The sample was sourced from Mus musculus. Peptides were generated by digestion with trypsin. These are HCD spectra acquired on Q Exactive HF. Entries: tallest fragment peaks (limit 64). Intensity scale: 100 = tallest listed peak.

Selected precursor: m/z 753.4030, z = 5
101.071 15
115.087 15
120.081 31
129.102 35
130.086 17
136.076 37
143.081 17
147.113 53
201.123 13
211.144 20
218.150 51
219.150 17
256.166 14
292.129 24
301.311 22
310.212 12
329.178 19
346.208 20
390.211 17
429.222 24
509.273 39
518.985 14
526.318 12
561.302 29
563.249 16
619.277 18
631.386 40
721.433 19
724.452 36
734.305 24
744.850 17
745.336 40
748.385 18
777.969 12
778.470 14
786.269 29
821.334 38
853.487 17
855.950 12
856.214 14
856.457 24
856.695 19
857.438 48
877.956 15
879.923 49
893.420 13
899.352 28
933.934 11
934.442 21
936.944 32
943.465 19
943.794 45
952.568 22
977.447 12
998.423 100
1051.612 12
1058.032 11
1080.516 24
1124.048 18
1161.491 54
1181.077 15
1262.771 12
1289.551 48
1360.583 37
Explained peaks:
147.113 → y1 +K
724.452 → y7
853.487 → y8 +E
952.568 → y9 +V
1051.612 → y10 +V
526.318 → y10++
631.386 → y12++ +PI
777.969 → y15++ +PPV
518.985 → y15+++
143.081 → b2 +AA
256.166 → b3 +L
129.102 → y1-H2O
130.086 → y1-NH3
115.087 → a2
101.071 → Q immonium
778.470 → y15++ 13C
Ranking:
1) AALSPVQEHETGRRSSSGEAGTPPVPIVVEPARPGVK | highly likely
Modified residues: none
Theoretical neutral mass: 3761.9813 Da
Error: -0.7 ppm
Explained intensity: 21%
Backbone bonds with an ion: 9 of 36
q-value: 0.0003
From protein: Microtubule-associated serine/threonine-protein kinase 1 (Mast1, Q9R1L5)
Location: 1411-1447